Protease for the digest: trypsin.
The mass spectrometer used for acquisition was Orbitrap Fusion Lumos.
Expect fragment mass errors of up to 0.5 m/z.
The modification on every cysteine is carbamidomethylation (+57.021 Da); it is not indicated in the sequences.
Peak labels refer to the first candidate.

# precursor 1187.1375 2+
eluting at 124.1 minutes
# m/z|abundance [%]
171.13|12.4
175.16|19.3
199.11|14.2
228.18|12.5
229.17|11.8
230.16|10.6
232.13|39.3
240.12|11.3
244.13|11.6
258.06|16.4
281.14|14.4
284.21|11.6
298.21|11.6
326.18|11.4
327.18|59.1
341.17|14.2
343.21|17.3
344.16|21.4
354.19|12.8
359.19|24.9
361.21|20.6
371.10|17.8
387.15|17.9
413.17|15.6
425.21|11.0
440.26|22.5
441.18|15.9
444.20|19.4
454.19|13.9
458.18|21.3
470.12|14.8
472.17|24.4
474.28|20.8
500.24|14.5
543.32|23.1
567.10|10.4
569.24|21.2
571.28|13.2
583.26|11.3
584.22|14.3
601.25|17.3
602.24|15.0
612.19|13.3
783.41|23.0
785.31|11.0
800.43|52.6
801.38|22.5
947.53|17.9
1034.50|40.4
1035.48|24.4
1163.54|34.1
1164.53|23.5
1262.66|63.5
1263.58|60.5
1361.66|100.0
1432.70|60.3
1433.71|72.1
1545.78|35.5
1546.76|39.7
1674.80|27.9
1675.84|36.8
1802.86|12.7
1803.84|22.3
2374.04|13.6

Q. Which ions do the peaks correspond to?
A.
175.16: y1+
232.13: y2+
361.21: y3+
474.28: y4+
800.43: y7+
947.53: y8+
1034.50: y9+
1163.54: y10+
1262.66: y11+
1361.66: y12+
1432.70: y13+
1545.78: y14+
1674.80: y15+
1802.86: y16+
228.18: b2+
343.21: b3+
458.18: b4+
571.28: b5+
344.16: y3-NH3+
584.22: y5-H2O+
783.41: y7-NH3+
326.18: b3-NH3+
440.26: b4-H2O+
543.32: a5+
801.38: y7+ isotope
1035.48: y9+ isotope
1164.53: y10+ isotope
1263.58: y11+ isotope
1546.76: y14+ isotope

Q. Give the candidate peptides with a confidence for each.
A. VKDDLQELAVVESFPTKIEGR
Chance of being right: 99%
Alternatives: none found

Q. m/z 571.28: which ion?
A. m/z 571.28 represents b5+, namely the first 5 residues (VKDDL), charge 1+.

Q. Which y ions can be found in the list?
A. y1, y2, y3, y4, y7, y8, y9, y10, y11, y12, y13, y14, y15 and y16.

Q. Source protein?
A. Translation initiation factor IF-3 (infC, P0A709), residues 148 to 168.

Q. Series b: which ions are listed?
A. b2, b3, b4 and b5.